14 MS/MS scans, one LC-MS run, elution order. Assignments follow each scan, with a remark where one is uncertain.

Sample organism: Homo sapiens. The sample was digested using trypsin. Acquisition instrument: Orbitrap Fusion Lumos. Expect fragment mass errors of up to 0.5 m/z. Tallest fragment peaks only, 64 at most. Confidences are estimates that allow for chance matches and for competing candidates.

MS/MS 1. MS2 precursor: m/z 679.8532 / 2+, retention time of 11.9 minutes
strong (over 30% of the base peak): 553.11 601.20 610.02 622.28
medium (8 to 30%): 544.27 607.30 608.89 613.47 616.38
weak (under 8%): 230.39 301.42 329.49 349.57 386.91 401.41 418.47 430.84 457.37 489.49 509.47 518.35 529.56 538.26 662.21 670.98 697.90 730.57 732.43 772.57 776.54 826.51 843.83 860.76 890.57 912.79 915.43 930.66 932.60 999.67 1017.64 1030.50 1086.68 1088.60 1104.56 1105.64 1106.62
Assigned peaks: a1 (301.42); b1 (329.49); y4-H3PO4 (418.47); y5-H3PO4 (489.49); b3 (529.56); b9-H3PO4²⁺ (544.27); b4 (616.38); p-H2O²⁺ (670.98); y7-H3PO4 (732.43); b5 (772.57); b6 (843.83); b7-H2O (912.79); y9-H3PO4 (932.60); y9 (1030.50); b9-H3PO4 (1086.68)
Possible peptides:
* (+229.16)-VTVSRASSS(+79.97)R: likely
* (+229.16)-VTVSRASS(+79.97)SR: unlikely
* (+229.16)-VTVSRAS(+79.97)SSR: unlikely
The fragments leave the site open.
Organism: Homo sapiens

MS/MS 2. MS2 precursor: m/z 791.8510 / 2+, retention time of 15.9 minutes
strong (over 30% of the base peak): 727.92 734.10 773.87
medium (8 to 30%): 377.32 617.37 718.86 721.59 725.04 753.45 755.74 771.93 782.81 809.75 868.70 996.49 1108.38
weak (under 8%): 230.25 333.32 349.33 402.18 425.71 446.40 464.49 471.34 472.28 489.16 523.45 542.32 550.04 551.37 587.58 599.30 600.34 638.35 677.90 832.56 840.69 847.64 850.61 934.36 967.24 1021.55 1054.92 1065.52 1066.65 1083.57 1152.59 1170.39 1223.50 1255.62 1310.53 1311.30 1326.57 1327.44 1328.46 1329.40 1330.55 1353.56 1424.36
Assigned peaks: y3 (333.32); a1 (349.33); b1 (377.32); y4-H3PO4 (402.18); y5-H3PO4 (489.16); b3 (551.37); y6-H3PO4 (617.37); b4 (638.35); p-H2O²⁺ (782.81); y8-H3PO4 (847.64); b6-H2O (850.61); y9-H3PO4 (934.36); b7 (996.49); y10-H3PO4 (1021.55); b8-H2O (1065.52); b8 (1083.57); b9-H3PO4 (1152.59)
Possible peptides:
* (+229.16)-FSSSTEQSS(+79.97)ASR: possible
* (+229.16)-FSSSTEQSSAS(+79.97)R: possible
The fragments leave the site open.

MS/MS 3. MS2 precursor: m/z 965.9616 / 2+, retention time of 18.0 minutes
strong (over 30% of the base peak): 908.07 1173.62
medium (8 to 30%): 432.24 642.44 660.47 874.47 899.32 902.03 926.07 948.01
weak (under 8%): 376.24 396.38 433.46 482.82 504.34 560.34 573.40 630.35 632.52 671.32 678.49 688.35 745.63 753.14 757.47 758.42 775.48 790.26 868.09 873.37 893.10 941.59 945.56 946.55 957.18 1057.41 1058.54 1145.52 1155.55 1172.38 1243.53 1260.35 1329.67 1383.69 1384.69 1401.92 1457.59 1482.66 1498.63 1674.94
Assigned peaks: y1 (376.24); b2 (432.24); y2 (504.34); b3 (560.34); y3-H3PO4 (573.40); y4-H3PO4 (660.47); b4 (688.35); y4 (758.42); y5-H3PO4 (775.48); y5 (873.37); b6 (874.47); b7 (945.56); p-H2O²⁺ (957.18); y7 (1057.41); b8 (1058.54); b9-H2O (1155.55); b9 (1173.62); b11-H3PO4 (1329.67); y11-H3PO4 (1401.92); b12-H3PO4 (1457.59); y11-NH3 (1482.66)
Possible peptides:
* (+229.16)-SDQQGEALDSS(+79.97)QK(+229.16): confident
Mods: a TMT 6/10/11-plex tag on the N-terminus, phosphorylation on S11 and a TMT 6/10/11-plex tag on K13
Elemental formula: C70[13C]8H130N19[15N]2O33P
Calculated monoisotopic mass: 1929.9087 Da
Precursor error: -0.0 ppm
Organism: Homo sapiens

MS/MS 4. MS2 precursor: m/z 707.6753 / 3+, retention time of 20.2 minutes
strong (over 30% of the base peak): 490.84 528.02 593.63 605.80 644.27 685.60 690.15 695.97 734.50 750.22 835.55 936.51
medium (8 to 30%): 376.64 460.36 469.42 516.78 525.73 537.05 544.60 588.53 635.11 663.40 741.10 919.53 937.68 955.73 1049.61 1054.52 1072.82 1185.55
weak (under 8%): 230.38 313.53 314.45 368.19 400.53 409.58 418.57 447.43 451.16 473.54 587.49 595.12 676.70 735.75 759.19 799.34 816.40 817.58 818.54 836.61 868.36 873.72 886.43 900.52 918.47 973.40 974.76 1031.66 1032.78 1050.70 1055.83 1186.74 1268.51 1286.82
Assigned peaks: y1 (376.64); y5²⁺ (418.57); y7²⁺ (525.73); b8-H2O²⁺ (528.02); b8²⁺ (537.05); b9-H3PO4²⁺ (544.60); y3-H2O (587.49); y3-NH3 (588.53); b9²⁺ (593.63); b10-H3PO4²⁺ (595.12); b10-H2O²⁺ (635.11); b10²⁺ (644.27); b11-H2O²⁺ (685.60); y4 (734.50); b12-H2O²⁺ (750.22); b12²⁺ (759.19); b5 (799.34); b13²⁺ (816.40); y5-H2O (817.58); y5-NH3 (818.54); y5 (835.55); y5 isotope (836.61); b6-H2O (868.36); b14²⁺ (873.72); b6 (886.43); y6-NH3 (919.53); y6 (936.51); y6 isotope (937.68); b7 (973.40); y7-H2O (1031.66); y7 (1049.61); y7 isotope (1050.70); b8-H2O (1054.52); b9 (1185.55); b9 isotope (1186.74); b10 (1286.82)
Possible peptides:
* (+229.16)-SNS(+79.97)NSSSVITTEDNK(+229.16): possible
* (+229.16)-SNSNS(+79.97)SSVITTEDNK(+229.16): unlikely
* (+229.16)-S(+79.97)NSNSSSVITTEDNK(+229.16): unlikely
The fragments leave the site open.
Organism: Homo sapiens

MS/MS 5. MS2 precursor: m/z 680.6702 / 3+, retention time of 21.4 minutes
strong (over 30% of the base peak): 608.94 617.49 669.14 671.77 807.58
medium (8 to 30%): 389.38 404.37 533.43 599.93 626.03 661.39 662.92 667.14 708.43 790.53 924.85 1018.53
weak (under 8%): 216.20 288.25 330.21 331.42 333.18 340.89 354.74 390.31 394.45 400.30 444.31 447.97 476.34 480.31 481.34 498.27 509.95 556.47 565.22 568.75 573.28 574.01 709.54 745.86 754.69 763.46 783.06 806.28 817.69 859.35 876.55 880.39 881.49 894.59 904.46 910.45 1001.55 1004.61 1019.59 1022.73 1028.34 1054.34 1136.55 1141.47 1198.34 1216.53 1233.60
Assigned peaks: y2 (288.25); y3 (389.38); b2-H3PO4 (400.30); b5²⁺ (404.37); y4 (476.34); b2-H2O (480.31); b2 (498.27); y9²⁺ (509.95); y5 (533.43); y10²⁺ (574.01); y11²⁺ (617.49); b9²⁺ (626.03); y6 (661.39); y12²⁺ (667.14); b4 (708.43); b11²⁺ (754.69); b12²⁺ (783.06); y7 (790.53); b5 (807.58); b6-H2O (876.55); b6 (894.59); y8 (904.46); y9-NH3 (1001.55); y9 (1018.53); y9 isotope (1019.59); b7 (1022.73); b8 (1136.55)
Possible peptides:
* (+229.16)-TS(+79.97)PLVSQNNEQGSTLR: confident
Mods: a TMT 6/10/11-plex tag on the N-terminus and phosphorylation on S2
Elemental formula: C78[13C]4H140N24[15N]O33P
Calculated monoisotopic mass: 2038.9888 Da
Precursor error: +0.0 ppm
Organism: Homo sapiens

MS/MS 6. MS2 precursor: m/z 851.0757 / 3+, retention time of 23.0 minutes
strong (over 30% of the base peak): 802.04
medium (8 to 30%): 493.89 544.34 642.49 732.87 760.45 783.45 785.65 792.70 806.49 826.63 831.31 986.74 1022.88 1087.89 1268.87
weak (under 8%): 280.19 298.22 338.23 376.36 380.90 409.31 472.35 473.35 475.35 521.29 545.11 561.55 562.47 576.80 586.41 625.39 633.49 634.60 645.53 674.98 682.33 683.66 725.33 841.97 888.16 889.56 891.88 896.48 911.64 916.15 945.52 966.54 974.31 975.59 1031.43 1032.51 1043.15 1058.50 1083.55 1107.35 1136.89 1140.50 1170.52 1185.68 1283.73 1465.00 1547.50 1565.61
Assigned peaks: b2 (472.35); y9²⁺ (493.89); y10²⁺ or y5-H2O (544.34); y12-H2O²⁺ (633.49); y12²⁺ (642.49); y6-H2O (645.53); b10²⁺ (683.66); b11²⁺ (732.87); y7 (760.45); b6-H3PO4 (826.63); y9 (986.74); y10 (1087.89); b9 (1268.87); y12 (1283.73); b11 (1465.00)
Possible peptides:
* (+229.16)-LEPSTS(+79.97)TDQPVTPEPTSQATR: possible
* (+229.16)-LEPS(+79.97)TSTDQPVTPEPTSQATR: unlikely
* (+229.16)-LEPST(+79.97)STDQPVTPEPTSQATR: unlikely
* (+229.16)-LEPSTST(+79.97)DQPVTPEPTSQATR: unlikely
The fragments leave the site open.
Organism: Homo sapiens

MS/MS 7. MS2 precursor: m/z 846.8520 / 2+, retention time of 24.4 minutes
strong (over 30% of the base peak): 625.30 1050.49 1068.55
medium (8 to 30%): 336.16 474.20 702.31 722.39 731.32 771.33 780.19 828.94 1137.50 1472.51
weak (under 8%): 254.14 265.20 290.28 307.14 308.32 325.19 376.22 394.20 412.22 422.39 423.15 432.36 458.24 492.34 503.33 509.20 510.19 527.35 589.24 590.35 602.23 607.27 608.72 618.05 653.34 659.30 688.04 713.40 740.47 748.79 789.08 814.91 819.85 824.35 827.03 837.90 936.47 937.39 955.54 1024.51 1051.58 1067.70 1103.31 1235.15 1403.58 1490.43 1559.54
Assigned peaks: y5 (458.24); b3 (503.33); y6-H3PO4 (527.35); y6-H2O (607.27); y6 (625.30); b5-H3PO4 (659.30); p-H2O²⁺ (837.90); y9 (936.47); b8-H2O (1050.49); b8-H2O isotope (1051.58); b8 (1068.55); b9-H3PO4 (1137.50); b11 (1403.58); b12-H2O (1472.51)
Possible peptides:
* (+229.16)-SDASS(+79.97)PTIS(+79.97)PASSP: probable
Mods: a TMT 6/10/11-plex tag on the N-terminus, phosphorylation on S5 and phosphorylation on S9
Elemental formula: C61[13C]4H108N15[15N]O32P2
Calculated monoisotopic mass: 1691.6895 Da
Precursor error: -0.1 ppm
Organism: Homo sapiens

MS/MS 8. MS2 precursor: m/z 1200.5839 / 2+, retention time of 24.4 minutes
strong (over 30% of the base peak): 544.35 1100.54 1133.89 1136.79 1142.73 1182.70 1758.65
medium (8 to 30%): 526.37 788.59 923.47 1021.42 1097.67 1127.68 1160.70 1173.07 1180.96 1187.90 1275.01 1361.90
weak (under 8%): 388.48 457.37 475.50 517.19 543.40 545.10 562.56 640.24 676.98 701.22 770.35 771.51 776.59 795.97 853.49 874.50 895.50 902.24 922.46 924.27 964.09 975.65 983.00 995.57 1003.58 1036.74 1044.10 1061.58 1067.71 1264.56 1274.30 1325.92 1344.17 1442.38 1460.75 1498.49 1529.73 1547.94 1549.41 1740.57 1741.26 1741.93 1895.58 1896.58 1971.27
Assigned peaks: b2 (388.48); b3-H2O (457.37); b3 (475.50); b4-H3PO4 (544.35); y7-NH3 (771.51); y7 (788.59); b6 (853.49); b7-H2O (922.46); b7-NH3 (923.47); y9 (1003.58); b8-H2O (1021.42); y10 (1100.54); y11 (1187.90); y12 (1275.01); y13 (1361.90); y14 (1460.75); y15 (1547.94); y17-NH3 (1741.93); y17 (1758.65)
Possible peptides:
* (+229.16)-TGSS(+79.97)PNSVSSSPTNSAITQLR: probable
* (+229.16)-TGS(+79.97)SPNSVSSSPTNSAITQLR: unlikely
The fragments leave the site open.
Mods: a TMT 6/10/11-plex tag on the N-terminus and phosphorylation on S4
Elemental formula: C92[13C]4H164N28[15N]O40P
Calculated monoisotopic mass: 2399.1533 Da
Precursor error: -0.0 ppm
Organism: Homo sapiens

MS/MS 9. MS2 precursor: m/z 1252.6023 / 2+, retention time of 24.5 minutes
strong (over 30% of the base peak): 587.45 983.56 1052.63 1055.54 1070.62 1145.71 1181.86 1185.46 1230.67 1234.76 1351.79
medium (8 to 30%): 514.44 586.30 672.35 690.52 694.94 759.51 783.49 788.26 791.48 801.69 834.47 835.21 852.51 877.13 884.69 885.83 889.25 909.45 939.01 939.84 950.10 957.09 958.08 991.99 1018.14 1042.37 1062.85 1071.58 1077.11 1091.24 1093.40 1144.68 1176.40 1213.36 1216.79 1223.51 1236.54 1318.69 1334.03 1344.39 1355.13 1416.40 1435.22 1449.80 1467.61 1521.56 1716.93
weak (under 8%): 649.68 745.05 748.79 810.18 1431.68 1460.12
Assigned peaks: b1 (587.45); y7-H2O (672.35); y7 (690.52); y8-H3PO4 (759.51); b3 (783.49); b4 (884.69); b4 isotope (885.83); b5 (983.56); b6-H2O (1052.63); y10 (1055.54); b6 (1070.62); b6 isotope (1071.58); y11 (1236.54); b9-H3PO4 (1351.79); b9-H2O (1431.68); b9 (1449.80); y14 (1521.56); b12-H3PO4 (1716.93)
Possible peptides:
* (+229.16)-K(+229.16)PVTVSPTT(+79.97)PTS(+79.97)PTEGEAS: possible
* (+229.16)-K(+229.16)PVTVSPT(+79.97)TPTS(+79.97)PTEGEAS: unlikely
* (+229.16)-K(+229.16)PVTVS(+79.97)PTTPTS(+79.97)PTEGEAS: unlikely
The fragments leave the site open.
Organism: Homo sapiens

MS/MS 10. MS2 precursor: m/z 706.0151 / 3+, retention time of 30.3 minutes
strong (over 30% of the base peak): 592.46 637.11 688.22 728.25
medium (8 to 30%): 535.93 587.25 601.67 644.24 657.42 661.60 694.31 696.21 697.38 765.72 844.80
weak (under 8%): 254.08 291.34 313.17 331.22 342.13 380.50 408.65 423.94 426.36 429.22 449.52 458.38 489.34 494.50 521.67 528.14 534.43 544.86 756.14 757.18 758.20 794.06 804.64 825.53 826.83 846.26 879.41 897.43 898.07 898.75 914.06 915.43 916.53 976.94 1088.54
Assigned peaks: y3-H3PO4 (331.22); y9²⁺ (458.38); y5-H3PO4 (489.34); b9-H2O²⁺ (535.93); b9²⁺ (544.86); y5 (587.25); b10²⁺ (601.67); b11²⁺ (637.11); y6 (644.24); b13-H2O²⁺ (728.25); b14²⁺ (765.72); b15²⁺ (794.06); b16²⁺ (844.80); y9 (915.43); b7 (916.53); b9 (1088.54)
Possible peptides:
* (+229.16)-NM(+15.99)PGLSAATLASLGGTSS(+79.97)R: likely
* (+229.16)-NM(+15.99)PGLSAATLASLGGTS(+79.97)SR: unlikely
The fragments leave the site open.
Organism: Homo sapiens

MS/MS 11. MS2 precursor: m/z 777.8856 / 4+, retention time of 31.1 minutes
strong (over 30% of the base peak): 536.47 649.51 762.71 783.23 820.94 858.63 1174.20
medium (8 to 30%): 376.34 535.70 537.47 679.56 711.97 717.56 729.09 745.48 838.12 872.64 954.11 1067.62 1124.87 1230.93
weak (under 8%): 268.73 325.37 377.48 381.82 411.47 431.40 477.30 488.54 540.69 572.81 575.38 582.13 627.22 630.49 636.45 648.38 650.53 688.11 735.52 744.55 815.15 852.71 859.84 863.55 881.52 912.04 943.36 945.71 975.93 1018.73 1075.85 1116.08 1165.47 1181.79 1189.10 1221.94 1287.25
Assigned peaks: y2²⁺ (268.73); y3²⁺ (325.37); y1 (376.34); y4²⁺ (381.82); b3²⁺ (411.47); y2 (536.47); y2 isotope (537.47); b7²⁺ (630.49); y3 (649.51); y3 isotope (650.53); b8²⁺ (688.11); y4-H2O (744.55); b9²⁺ or y4-NH3 (745.48); y4 (762.71); b11²⁺ (838.12); b12-H3PO4²⁺ (872.64); b13-H3PO4²⁺ (954.11); b14-H3PO4²⁺ (1018.73); b14²⁺ (1067.62); b15-H3PO4²⁺ (1075.85); b15²⁺ (1124.87); b16²⁺ (1174.20); b17²⁺ (1230.93); b18²⁺ (1287.25)
Possible peptides:
* (+229.16)-FSK(+229.16)PPEDDDANS(+79.97)YENVLIC(+57.02)K(+229.16): likely
* (+229.16)-FSK(+229.16)PPEDDDANSY(+79.97)ENVLIC(+57.02)K(+229.16): unlikely
The fragments leave the site open.
Organism: Homo sapiens

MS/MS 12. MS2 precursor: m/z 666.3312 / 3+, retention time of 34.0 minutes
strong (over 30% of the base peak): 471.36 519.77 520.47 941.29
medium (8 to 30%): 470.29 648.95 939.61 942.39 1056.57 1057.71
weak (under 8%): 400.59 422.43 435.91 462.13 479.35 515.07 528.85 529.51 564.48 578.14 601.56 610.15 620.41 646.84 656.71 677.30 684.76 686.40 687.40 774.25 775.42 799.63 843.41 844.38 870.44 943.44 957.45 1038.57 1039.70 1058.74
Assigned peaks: y9²⁺ (471.36); b8-H2O²⁺ (519.77); b8²⁺ (528.85); b4 (686.40); b4 isotope (687.40); y9-H3PO4 (843.41); b7-H2O (939.61); y9 (941.29); y9 isotope (942.39); b8-H2O (1038.57); b8 (1056.57); b8 isotope (1057.71)
Possible peptides:
* (+229.16)-DLDLLASVPS(+79.97)PSSSGSR: likely
* (+229.16)-DLDLLASVPSPSSS(+79.97)GSR: unlikely
* (+229.16)-DLDLLASVPSPSS(+79.97)SGSR: unlikely
* (+229.16)-DLDLLASVPSPSSSGS(+79.97)R: unlikely
The fragments leave the site open.
Organism: Homo sapiens

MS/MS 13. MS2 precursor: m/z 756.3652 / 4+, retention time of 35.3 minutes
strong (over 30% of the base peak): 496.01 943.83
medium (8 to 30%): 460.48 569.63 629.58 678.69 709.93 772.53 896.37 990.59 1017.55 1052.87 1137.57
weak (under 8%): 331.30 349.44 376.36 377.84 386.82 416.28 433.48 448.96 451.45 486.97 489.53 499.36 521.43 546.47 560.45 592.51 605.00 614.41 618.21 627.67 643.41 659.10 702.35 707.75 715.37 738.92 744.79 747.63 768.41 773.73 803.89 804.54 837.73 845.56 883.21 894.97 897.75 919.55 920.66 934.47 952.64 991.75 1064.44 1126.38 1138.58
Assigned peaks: y8²⁺ (448.96); b7²⁺ (460.48); b8²⁺ (496.01); b9²⁺ (569.63); b4 (614.41); y14³⁺ (629.58); y15³⁺ (678.69); b5 (715.37); b6 (772.53); y12²⁺ (837.73); y8 (896.37); b7 (919.55); b7 isotope (920.66); y14²⁺ (943.83); b8 (990.59); b8 isotope (991.75); y16²⁺ (1052.87); y17²⁺ (1126.38); b9 (1137.57); b9 isotope (1138.58)
Possible peptides:
* (+229.16)-TPADTGFAFPDWAYK(+229.16)PESS(+79.97)PGSR: likely
* (+229.16)-TPADTGFAFPDWAYK(+229.16)PES(+79.97)SPGSR: unlikely
The fragments leave the site open.
Organism: Homo sapiens

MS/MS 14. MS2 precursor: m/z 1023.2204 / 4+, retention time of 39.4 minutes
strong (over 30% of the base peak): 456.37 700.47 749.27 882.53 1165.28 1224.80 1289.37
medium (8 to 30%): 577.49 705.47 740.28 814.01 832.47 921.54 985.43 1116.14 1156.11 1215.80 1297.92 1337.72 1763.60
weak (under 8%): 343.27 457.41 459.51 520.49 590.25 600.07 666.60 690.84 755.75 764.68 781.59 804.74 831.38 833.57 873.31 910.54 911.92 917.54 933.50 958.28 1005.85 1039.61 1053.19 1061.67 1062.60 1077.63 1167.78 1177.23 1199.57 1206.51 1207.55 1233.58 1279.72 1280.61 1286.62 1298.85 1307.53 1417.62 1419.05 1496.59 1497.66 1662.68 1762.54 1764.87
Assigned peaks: b1 (343.27); b2 (456.37); b2 isotope (457.41); y8²⁺ (459.51); y4 (577.49); b4 (666.60); y14²⁺ (700.47); y6 (705.47); y15²⁺ (749.27); b5 (781.59); b6 (910.54); y8 (917.54); y19²⁺ or y20-H3PO4²⁺ (985.43); b7 (1039.61); y21²⁺ (1116.14); b18-H2O²⁺ (1167.78); b8 (1199.57); y24²⁺ (1279.72); b9 (1286.62); b20²⁺ (1297.92); b10 (1417.62); y15 (1496.59); y15 isotope (1497.66)
Possible peptides:
* (+229.16)-LIPLDEEC(+57.02)SMDETPYVETLEPGGSGGS(+79.97)PDGAGGSK(+229.16): likely
* (+229.16)-LIPLDEEC(+57.02)SMDETPYVETLEPGGS(+79.97)GGSPDGAGGSK(+229.16): unlikely
The fragments leave the site open.
Organism: Homo sapiens